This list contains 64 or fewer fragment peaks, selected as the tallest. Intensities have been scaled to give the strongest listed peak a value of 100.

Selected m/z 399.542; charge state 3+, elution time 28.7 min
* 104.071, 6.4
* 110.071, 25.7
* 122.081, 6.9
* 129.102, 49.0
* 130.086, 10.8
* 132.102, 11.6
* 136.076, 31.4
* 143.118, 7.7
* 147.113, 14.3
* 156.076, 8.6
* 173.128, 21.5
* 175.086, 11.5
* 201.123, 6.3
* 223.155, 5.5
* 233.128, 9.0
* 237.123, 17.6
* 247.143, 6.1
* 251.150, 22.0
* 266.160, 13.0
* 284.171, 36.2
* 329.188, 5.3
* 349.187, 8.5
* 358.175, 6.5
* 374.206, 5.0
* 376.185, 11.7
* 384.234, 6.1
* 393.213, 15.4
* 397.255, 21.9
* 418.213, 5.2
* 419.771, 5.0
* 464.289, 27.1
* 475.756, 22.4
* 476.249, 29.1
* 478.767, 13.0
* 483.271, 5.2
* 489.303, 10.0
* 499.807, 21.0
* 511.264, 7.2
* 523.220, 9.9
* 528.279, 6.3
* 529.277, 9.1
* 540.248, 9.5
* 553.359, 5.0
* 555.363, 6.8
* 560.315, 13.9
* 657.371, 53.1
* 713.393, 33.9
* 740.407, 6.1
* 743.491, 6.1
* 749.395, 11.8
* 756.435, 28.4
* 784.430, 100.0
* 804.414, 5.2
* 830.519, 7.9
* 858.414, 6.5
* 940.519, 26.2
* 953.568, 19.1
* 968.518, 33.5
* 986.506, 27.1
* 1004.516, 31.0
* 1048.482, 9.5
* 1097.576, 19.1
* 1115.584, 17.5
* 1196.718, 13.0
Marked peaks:
147.113 y1
284.171 y2
397.255 y3
560.315 y4
657.371 y5
329.188 y5^2
393.213 b3
540.248 b4
129.102 y1-18
130.086 y1-17
266.160 y2-18
740.407 y6-64
1004.516 y8-64
376.185 b3-17
476.249 b4-64
523.220 b4-17
986.506 b8-64
374.206 internal-PYL
511.264 internal-PYLH
110.071 Imm-H
136.076 Imm-Y
First choice: KTYM[Oxidation]PYLHK - firm
Modifications: oxidation on M4
Calculated monoisotopic mass: 1195.6060 Da
Precursor neutral mass: 1195.604 Da
Residues the ladder does not order: K1-Y3

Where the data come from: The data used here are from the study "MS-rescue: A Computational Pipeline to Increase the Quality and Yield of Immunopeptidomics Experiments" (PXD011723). Species of origin: Homo sapiens. Experimental condition: strain: Jurkat; material: cells; health: T-cell acute lymphoblastic leukemia; treatment: lysis with Triton X-100; dose: 0.113% (w/v); detergent concentration: high relative to critical micelle concentration; extract: HLA class I immunoprecipitation (W6/32); fraction: pooled even fractions. Digestion enzyme: none used. What were the spectra measured on? Orbitrap Fusion Lumos.